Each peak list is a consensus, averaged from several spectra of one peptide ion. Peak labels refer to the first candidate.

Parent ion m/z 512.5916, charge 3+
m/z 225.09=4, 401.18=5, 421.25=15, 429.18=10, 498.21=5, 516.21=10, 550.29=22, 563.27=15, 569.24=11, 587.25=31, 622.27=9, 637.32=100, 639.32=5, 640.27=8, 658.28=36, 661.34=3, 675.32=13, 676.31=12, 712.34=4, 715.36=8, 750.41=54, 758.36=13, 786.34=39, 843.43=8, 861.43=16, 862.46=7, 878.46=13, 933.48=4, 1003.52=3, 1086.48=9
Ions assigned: 421.25 -> y3+, 550.29 -> y4+, 637.32 -> y5+, 750.41 -> y6+, 878.46 -> y7+, 225.09 -> b2+, 429.18 -> b4+, 516.21 -> b5+, 587.25 -> b6+, 658.28 -> b7+, 786.34 -> b8+, 861.43 -> y7-NH3+, 498.21 -> b5-H2O+, 569.24 -> b6-H2O+, 640.27 -> b7-H2O+, 401.18 -> a4+, 758.36 -> a8+
Putative IDs: {"SHGFSAAQISEFVR": "99%"}
Chemical formula: C68H102N20O21
Theoretical neutral mass: 1534.7528 Da
Bonds covered: 9 of 13

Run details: Species sampled: Zea mays. Frag. method: CID.